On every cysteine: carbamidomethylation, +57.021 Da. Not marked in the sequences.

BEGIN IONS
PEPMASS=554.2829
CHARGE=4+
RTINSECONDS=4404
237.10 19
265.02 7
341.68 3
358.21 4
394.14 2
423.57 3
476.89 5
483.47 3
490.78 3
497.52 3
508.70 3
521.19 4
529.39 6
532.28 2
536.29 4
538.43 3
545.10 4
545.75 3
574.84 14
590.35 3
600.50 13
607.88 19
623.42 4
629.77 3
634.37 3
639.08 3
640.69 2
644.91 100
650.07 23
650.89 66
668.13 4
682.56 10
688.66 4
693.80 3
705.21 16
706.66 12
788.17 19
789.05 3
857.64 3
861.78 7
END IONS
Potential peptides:
#1 TYEVM(ox)YIVRPNIEEDAKK: confident
Modifications: oxidation on M5 | Monoisotopic mass: 2213.1038 Da | Mass error: -0.6 ppm | Matched intensity: 76% | Backbone bonds with an ion: 9 of 17 | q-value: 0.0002 | Source protein: Small ribosomal subunit protein bS6 (rpsF, A6QE47) | Protein positions: 3-20 | Taxon: Staphylococcus aureus | Residues the ladder does not order: R9-E13, E14-K18
Peaks accounted for: 237.10 is a2, 265.02 is b2, 394.14 is b3, 574.84 is y14^3+, 590.35 is y5, 600.50 is y10^2+, 607.88 is y15^3+, 644.91 is y16-H2O^3+, 650.07 is y11^2+, 650.89 is y16^3+, 705.21 is y17^3+, 706.66 is y12^2+, 788.17 is y13^2+

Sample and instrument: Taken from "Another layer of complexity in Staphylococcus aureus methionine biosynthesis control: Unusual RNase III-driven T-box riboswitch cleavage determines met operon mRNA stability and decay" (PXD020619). Taxon: Staphylococcus aureus subsp. aureus str. Newman. Protease for the digest: trypsin. Precursor fragmentation: CID. Expect fragment mass errors of up to 0.5 m/z.